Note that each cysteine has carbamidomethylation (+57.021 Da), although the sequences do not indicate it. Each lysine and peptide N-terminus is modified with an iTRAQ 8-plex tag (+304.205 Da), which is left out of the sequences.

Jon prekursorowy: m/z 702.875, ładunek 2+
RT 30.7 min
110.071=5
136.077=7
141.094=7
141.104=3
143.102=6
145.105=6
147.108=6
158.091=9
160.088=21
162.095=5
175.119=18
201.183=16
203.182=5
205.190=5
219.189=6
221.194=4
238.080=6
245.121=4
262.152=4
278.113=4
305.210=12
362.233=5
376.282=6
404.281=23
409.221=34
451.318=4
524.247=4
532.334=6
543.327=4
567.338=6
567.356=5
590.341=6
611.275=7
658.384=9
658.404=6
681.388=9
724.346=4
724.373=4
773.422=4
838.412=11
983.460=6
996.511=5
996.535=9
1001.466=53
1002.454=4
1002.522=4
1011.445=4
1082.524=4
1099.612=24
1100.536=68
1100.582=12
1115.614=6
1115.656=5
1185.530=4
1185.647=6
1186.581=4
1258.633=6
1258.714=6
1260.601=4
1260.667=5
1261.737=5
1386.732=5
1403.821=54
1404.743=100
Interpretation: VYNISDFSR
P(correct): 99%
Mods: only the fixed ones
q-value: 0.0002
Protein: Acyl-CoA (8-3)-desaturase (Fads1, Q920L1)
Location: 45-53
Species: Mus musculus
Ions assigned:
136.077	immonium Y
158.091	y1-NH3
175.119	y1
245.121	y2-NH3
262.152	y2
376.282	a1
404.281	b1
409.221	y3
524.247	y4
567.338	b2
611.275	y5
681.388	b3
724.373	y6
838.412	y7
983.460	y8-H2O
996.535	b6
1001.466	y8
1404.743	precursor

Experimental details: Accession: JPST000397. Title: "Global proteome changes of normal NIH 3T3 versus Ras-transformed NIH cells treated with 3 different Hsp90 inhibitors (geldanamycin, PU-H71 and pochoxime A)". Origin (species): Mus musculus. Sample details: material: cultured fibroblast cells; time: 24 h treatment; medium: DMEM with 10% fetal bovine serum; mixed in run: normal NIH-3T3 and Ras-transformed NIH-3T3 cells treated with vehicle (DMSO), geldanamycin, PU-H71 or pochoxime A. Protein digestion was performed with trypsin. Recorded on TripleTOF 5600.